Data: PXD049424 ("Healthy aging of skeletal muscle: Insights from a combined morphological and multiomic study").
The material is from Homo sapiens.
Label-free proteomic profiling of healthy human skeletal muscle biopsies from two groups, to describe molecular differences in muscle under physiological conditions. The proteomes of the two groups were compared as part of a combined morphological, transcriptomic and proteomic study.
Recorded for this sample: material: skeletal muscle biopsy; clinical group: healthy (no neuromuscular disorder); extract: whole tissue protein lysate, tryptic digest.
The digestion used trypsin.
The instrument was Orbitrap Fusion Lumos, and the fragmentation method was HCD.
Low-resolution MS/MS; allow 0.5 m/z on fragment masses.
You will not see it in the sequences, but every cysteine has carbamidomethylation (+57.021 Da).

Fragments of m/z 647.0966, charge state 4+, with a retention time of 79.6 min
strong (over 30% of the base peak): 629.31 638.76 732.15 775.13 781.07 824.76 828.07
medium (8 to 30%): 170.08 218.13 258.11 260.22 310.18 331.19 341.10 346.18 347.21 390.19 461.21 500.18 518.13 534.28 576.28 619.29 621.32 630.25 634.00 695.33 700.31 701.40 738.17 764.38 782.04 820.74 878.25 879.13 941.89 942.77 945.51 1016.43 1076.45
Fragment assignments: [(260.22, "y2 +LK"), (331.19, "y3 +A"), (1016.43, "y9"), (700.31, "y12(2+) +LRL"), (764.38, "y13(2+) +Q"), (820.74, "y14(2+) +L"), (878.25, "y15(2+) +D"), (941.89, "y16(2+) +K"), (695.33, "y18(3+) +TV"), (781.07, "y20(3+) +EQ"), (824.76, "y21(3+) +M"), (629.31, "b16(3+)"), (218.13, "a2"), (347.21, "a3"), (576.28, "a5")]
Proposed sequence: NMEQTVKDLQLRLDEAEQLALK
Conf.: almost certain, 99%
PTMs: none; Theoretical neutral mass: 2584.3531 Da; Share of listed intensity explained: 43%; Cleavages seen: 12 of 21; Precursor neutral mass: 2584.357 Da